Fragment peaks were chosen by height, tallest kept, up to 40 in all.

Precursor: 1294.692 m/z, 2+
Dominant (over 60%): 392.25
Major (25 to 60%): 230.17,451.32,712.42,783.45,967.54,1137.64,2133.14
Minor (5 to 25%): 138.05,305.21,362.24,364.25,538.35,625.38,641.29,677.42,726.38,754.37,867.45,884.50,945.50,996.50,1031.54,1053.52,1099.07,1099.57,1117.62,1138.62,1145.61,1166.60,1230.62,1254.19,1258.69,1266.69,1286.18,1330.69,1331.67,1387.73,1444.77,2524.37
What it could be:
1. [+304.2071]-SPPSGSQSLLEGIM[+15.9949]TASSSK[+304.2071] 99%
Elemental formula: C97[13C]14H188N24[15N]4O39S
Theoretical neutral mass: 2587.3660 Da
Intensity explained: 71%
Backbone bonds with an ion: 13 of 19
From protein: 182 kDa tankyrase-1-binding protein (Tnks1bp1, P58871)
Taxon: Mus musculus
Neutral mass: 2587.369 Da
Order taken from the database: P2-Q7, S8-L9
Fragment ions: 305.21 (tag ion), 364.25 (a1), 392.25 (b1), 451.32 (y1), 538.35 (y2), 625.38 (y3), 712.42 (y4), 783.45 (y5), 884.50 (y6), 945.50 (b7), 967.54 (y7-CH4SO), 1031.54 (y7), 1099.07 (y19 2+), 1099.57 (y19 2+ iso1), 1117.62 (a9), 1137.64 (y9-CH4SO), 1145.61 (b9), 1258.69 (b10), 1266.69 (y10-CH4SO), 1286.18 (prec-NH3 2+), 1330.69 (y10), 1387.73 (b11), 1444.77 (b12), 2133.14 (y19-CH4SO)

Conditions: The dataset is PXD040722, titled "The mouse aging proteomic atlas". The specimen is from Mus musculus. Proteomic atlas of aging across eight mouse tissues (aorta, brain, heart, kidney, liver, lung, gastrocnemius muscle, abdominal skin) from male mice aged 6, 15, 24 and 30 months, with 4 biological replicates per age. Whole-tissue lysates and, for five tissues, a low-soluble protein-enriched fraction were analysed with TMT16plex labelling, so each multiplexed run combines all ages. Conditions of this sample: strain: C57BL/6J; genotype: wild type; mixed in run: ages 6, 15, 24 and 30 months. The protease used was trypsin. Spectra from Orbitrap Fusion Lumos.